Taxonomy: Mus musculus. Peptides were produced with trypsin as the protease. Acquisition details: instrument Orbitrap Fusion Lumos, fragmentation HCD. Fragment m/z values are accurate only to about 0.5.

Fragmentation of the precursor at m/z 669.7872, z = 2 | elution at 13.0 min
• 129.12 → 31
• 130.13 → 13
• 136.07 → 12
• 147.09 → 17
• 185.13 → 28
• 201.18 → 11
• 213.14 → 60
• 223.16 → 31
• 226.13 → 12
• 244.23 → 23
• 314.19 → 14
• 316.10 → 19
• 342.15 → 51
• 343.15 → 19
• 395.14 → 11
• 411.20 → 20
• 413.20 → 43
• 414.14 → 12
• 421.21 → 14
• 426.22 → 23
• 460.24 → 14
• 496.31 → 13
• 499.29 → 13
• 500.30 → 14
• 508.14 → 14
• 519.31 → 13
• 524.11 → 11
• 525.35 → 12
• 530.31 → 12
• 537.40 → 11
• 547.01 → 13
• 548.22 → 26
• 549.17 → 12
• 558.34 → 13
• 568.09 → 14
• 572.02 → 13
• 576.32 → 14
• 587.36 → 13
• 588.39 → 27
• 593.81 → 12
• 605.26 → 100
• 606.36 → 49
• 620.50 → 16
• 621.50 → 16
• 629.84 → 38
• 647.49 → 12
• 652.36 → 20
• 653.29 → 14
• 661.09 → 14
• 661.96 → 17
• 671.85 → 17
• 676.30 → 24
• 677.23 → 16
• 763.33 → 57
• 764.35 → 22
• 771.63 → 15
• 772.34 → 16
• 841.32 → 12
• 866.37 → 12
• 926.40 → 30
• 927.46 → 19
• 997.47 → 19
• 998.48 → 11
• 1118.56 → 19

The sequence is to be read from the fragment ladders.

Neutral mass 1337.560 Da (precursor m/z 669.7872, 2+).

Stepping through the y ions from the C-terminus, beginning from water plus a proton (19.018):
y1 147.09: +128.07 = K/Q
y 421.21: +274.12 = tentatively H + H
y 508.14: +86.93 = S
y 605.26: +97.12 = P
y 676.30: +71.04 = A
y 763.33: +87.03 = S
y 926.40: +163.07 = Y
y 997.47: +71.07 = A
From the final y ion to the full peptide (MH+): 341.10 = a gap (residues unknown)

b series read N-terminus first; origin at a proton (1.007):
b2 213.14: +212.13 = a gap consistent with D + P, or L/I + V
b3 342.15: +129.01 = E
b4 413.20: +71.05 = A
b5 576.32: +163.12 = Y

From these steps alone: [212.13]EAYSAPS[274.12](K/Q).

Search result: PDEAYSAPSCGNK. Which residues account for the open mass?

212.13: PD, 212.080 by calculation
274.12: CGN, 274.074 by calculation
The peptide's calculated mass is 1337.556 Da.

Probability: 99%
Fragment matches:
129.12 y1-H2O
136.07 imm Y
147.09 y1
185.13 a2
213.14 b2
314.19 a3
342.15 b3
395.14 b4-H2O
413.20 b4
414.14 b4 isotope
421.21 y4
499.29 y10++
508.14 y5
548.22 a5
576.32 b5
605.26 y6
606.36 y6 isotope
621.50 y12++
676.30 y7
763.33 y8
764.35 y8 isotope
926.40 y9
927.46 y9 isotope
997.47 y10
998.48 y10 isotope